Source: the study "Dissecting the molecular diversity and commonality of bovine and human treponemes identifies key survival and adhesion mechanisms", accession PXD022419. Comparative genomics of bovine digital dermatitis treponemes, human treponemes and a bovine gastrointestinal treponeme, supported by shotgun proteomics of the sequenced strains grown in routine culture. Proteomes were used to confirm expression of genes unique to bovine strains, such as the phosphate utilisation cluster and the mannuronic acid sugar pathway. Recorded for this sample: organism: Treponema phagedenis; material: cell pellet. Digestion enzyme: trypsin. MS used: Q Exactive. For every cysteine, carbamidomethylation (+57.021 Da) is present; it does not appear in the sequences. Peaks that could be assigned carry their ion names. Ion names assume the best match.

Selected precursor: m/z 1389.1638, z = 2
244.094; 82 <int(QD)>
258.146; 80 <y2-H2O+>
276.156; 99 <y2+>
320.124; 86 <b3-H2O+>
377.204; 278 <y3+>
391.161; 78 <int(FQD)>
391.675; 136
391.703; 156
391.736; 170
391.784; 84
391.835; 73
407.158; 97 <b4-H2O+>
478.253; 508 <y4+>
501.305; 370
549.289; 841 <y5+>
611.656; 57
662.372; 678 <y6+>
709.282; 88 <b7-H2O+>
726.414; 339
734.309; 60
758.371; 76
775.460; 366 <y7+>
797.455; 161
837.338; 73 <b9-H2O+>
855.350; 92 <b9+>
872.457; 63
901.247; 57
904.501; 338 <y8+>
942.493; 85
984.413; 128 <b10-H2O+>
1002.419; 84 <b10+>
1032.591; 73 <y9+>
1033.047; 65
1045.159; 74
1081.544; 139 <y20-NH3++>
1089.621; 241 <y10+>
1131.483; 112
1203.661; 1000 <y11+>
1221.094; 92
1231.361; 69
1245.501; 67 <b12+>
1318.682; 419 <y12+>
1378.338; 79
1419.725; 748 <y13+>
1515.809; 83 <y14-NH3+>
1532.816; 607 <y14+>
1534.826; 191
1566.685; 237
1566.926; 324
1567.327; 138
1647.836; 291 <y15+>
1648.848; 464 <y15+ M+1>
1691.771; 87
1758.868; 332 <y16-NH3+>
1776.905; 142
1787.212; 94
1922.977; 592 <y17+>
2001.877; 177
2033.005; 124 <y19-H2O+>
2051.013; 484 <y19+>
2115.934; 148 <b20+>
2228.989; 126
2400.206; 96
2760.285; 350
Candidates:
1) YSSSSSQGAFQDLTDNGKEILATTEK [confident]
Elemental formula: C117H185N31O47
Precursor mass error: +3.3 ppm
Matched intensity: 69%
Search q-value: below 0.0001
From protein: Exo-alpha-sialidase (TPHV1_130023, A0A0B7GVJ6)
Position in protein: 36-61
Order taken from the database: Y1-Q7, G8-A9, E25-K26